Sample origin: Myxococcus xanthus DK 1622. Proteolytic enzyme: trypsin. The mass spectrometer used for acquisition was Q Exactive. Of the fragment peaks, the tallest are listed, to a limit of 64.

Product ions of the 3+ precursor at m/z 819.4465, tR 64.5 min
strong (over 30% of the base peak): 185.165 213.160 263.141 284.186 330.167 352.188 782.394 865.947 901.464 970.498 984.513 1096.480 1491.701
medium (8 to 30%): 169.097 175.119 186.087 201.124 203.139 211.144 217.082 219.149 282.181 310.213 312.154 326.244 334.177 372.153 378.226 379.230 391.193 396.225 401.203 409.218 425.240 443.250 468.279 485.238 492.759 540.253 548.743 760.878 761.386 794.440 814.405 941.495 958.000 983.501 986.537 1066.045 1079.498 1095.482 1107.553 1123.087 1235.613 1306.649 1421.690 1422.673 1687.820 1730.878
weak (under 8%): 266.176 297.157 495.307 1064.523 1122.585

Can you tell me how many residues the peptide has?
Number of residues: 22.

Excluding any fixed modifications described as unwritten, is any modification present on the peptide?
The answer is no.

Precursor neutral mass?
The calculation (m/z − 1.00728) × 3 returns 2455.318 Da.

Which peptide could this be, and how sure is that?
{"VILSELAPLVDAQHGVFYISER": "99%"}

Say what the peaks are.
{"185.165": "a2", "865.947": "y15++", "213.160": "b2", "330.167": "int. LSE", "901.464": "y16++", "970.498": "y8", "334.177": "y5++", "1421.690": "y12", "1730.878": "y15", "1107.553": "y9", "175.119": "y1", "425.240": "int. PLVD", "312.154": "int. LSE-H2O", "761.386": "y13++ 13C", "211.144": "int. PL", "958.000": "y17++", "1306.649": "y11", "814.405": "y6", "760.878": "y13++", "401.203": "int. SELA", "326.244": "b3", "391.193": "y3", "1066.045": "y19++", "217.082": "int. SE", "1235.613": "y10", "201.124": "int. LS", "169.097": "int. AP", "282.181": "int. LAP", "310.213": "int. PLV", "1123.087": "y20++ 13C", "443.250": "int. ILSE", "1122.585": "y20++"}

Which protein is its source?
histidine kinase (MXAN_0712, Q1DEE3), residues 1033 to 1054.

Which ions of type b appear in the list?
b2 and b3.

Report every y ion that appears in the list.
y1, y3, y5, y6, y8, y9, y10, y11, y12, y13, y15, y16, y17, y19 and y20.

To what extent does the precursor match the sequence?
A theoretical m/z of 819.4443 puts the error at +2.7 ppm.